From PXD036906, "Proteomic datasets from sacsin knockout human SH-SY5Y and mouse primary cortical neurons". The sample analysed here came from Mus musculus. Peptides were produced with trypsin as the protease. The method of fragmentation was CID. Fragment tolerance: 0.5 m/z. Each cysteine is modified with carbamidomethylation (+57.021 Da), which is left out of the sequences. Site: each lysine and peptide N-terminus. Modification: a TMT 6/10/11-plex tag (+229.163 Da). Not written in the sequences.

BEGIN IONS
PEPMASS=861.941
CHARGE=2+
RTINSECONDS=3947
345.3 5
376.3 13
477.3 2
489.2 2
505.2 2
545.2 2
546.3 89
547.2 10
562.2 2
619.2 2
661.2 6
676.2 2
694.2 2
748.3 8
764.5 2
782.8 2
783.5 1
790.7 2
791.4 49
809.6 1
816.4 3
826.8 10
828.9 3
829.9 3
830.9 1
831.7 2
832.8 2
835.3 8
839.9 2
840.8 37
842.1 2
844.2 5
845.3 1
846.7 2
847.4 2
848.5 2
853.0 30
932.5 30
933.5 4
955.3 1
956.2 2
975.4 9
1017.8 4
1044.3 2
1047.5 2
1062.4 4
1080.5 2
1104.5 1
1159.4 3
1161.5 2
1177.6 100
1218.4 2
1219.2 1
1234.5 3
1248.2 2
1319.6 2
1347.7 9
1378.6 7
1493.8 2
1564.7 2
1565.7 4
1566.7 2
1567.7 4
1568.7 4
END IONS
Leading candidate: DCGGGDALSN(deam)GIK [very strong]
PTMs: deamidation on N10; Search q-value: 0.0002; Protein match: Oxysterol-binding protein-related protein 1 (Osbpl1a, Q91XL9); Taxon: Mus musculus; Observed mass: 1721.867 Da
Identified fragments:
b10: 1177.6
y3: 546.3
b6: 791.4
parent-H2O^2+: 853.0
y7: 932.5
y1: 376.3
y3 iso1: 547.2
b12: 1347.7
b8: 975.4
y5: 748.3
y12: 1378.6
y4: 661.2
b7-H2O: 844.2
b1: 345.3
b9: 1062.4
y7 iso1: 933.5
b11: 1234.5
b10-H2O: 1159.4
b2: 505.2
b4: 619.2
y11: 1218.4
b7-H2O iso1: 845.3